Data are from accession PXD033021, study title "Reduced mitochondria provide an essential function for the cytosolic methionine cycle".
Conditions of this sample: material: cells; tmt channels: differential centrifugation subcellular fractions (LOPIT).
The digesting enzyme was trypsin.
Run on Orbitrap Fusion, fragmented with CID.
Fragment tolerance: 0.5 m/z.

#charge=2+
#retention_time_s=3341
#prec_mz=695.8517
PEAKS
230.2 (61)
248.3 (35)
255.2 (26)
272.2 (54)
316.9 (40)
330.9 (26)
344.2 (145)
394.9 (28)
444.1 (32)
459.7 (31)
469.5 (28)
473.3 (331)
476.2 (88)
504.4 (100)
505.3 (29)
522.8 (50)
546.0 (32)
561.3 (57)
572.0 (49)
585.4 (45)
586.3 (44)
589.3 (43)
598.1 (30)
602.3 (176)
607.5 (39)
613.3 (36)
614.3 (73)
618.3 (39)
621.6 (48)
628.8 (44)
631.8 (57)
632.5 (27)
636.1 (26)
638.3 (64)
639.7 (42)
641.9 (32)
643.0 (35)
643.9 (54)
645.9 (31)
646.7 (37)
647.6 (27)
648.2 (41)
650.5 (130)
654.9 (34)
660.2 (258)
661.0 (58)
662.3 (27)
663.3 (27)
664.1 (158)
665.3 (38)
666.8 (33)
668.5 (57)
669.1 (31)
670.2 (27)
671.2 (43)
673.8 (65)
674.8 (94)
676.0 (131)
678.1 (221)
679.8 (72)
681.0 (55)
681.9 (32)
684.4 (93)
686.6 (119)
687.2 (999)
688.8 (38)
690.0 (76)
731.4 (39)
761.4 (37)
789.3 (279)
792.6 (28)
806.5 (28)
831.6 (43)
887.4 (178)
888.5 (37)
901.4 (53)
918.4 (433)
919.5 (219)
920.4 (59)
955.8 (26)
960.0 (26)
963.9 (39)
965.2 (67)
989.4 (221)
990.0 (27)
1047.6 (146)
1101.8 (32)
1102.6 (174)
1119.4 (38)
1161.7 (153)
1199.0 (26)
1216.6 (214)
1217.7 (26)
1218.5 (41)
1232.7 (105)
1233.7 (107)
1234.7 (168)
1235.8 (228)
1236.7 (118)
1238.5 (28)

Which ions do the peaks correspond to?
precursor-H2O 2+ (687.2), b6 (918.4), y4 (473.3), b5 (789.3), b4 (660.2), b7 (989.4), b6 iso1 (919.5), b9 (1216.6), y8 (887.4), y5 (602.3), b8 (1102.6), y9 (1047.6), b1 (344.2), b2 (504.4), a2 (476.2), b4 iso1 (661.0), b3 (561.3), b6-NH3 (901.4), y6 (731.4), y8 iso1 (888.5), b2 iso1 (505.3), b9 iso1 (1217.7)

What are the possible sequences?
[+229.1629]-NC[+57.0215]GVEEAINR
ID confidence: 0.99
Next best: -

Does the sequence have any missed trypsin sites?
No site was missed.